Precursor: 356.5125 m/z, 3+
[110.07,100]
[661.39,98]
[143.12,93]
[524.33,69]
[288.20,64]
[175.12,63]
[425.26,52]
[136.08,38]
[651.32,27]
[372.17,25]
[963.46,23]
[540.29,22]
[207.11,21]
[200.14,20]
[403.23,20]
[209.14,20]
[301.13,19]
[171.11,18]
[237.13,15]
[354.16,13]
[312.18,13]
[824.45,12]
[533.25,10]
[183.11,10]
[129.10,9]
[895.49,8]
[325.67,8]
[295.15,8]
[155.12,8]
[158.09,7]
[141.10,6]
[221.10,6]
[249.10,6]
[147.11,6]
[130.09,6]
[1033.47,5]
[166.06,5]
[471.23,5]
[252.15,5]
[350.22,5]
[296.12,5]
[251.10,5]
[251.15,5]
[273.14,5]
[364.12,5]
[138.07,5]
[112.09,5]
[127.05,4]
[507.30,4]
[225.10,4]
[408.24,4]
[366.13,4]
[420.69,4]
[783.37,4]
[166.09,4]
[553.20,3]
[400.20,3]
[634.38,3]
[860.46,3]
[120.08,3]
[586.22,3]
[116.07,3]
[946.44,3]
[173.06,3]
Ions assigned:
mz,ion
175.12,y1 +R
288.20,y2 +I
403.23,y3 +D
540.29,y4 +H
783.37,y6 +DQ
158.09,y1-17
651.32,y5-17
325.67,y5-18^2
200.14,a2
110.07,immonium H
112.09,immonium R-17
Best hit: NLGDQHDIR (prob. 0.99)
Mods: none; Molecular formula: C43H70N16O16; Calculated mass: 1066.5156 Da; Cleavages seen: 5 of 8; Precursor neutral mass: 1066.516 Da; Order not fixed by the main ion series: N1-G3, D4-Q5

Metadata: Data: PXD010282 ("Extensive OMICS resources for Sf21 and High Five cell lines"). The study covers Spodoptera frugiperda and Trichoplusia ni. Sample conditions: strain: Sf21; material: cells; extract: tryptic peptides, high pH reversed-phase prefractionated; method: MaxQuant Andromeda peak list, HCD FTMS. Enzyme: trypsin. Fragment m/z values are singly charged equivalents where a charge could be assigned, and as recorded otherwise.